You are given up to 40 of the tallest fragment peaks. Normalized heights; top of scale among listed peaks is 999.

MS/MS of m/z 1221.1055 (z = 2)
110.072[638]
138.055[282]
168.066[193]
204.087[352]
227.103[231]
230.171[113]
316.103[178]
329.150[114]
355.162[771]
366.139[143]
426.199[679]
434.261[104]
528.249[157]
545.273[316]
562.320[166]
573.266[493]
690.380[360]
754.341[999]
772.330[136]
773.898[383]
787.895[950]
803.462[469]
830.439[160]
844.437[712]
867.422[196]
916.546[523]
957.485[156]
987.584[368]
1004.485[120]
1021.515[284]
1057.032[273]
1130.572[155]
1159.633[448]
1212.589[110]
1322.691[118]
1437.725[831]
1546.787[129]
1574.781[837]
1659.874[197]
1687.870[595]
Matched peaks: y6+ at 754.341; b12++ at 787.895; b12+ at 1574.781; b11+ at 1437.725; int(PEQ) at 355.162; b13++ at 844.437; int(PEQA) at 426.199; immonium H at 110.072; b13+ at 1687.870; b6+ at 916.546; int(PEQAF) at 573.266; b5+ at 803.462; b9+ at 1159.633; b7+ at 987.584; b4+ at 690.380; b16++ at 1021.515; b17++ at 1057.032; int(PE) at 227.103; a13+ at 1659.874; y7+ at 867.422; b3+ at 562.320; y4+ at 528.249; b15++ at 957.485; b18++ at 1130.572; a12+ at 1546.787; y8+ at 1004.485; b10+ at 1322.691; y2+ at 329.150; intact tag at 230.171; precursor-NH3++ at 1212.589; b2+ at 434.261
Suggested sequence: [+229.1629]-GFQQILAGDYDHLPEQAFY
Estimated probability: 0.99
Chemical formula: C111[13C]4H162N25[15N]O33
Monoisotopic mass: 2440.1902 Da
Precursor mass error: +2.6 ppm
Matched intensity: 85%
Bond coverage: 15 of 18
Peptide ends: one end was not made by the enzyme
Order not fixed by the main ion series: G1-F2, G8-D9, P14-E15

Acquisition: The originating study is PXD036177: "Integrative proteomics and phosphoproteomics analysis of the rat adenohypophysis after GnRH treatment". Sample organism: Rattus norvegicus. Conditions of this sample: material: adenohypophysis; multiplexed conditions: negative control and GnRH (gonadorelin) treated. The protein sample was treated with trypsin for digestion. Instrument: Q Exactive HF, HCD.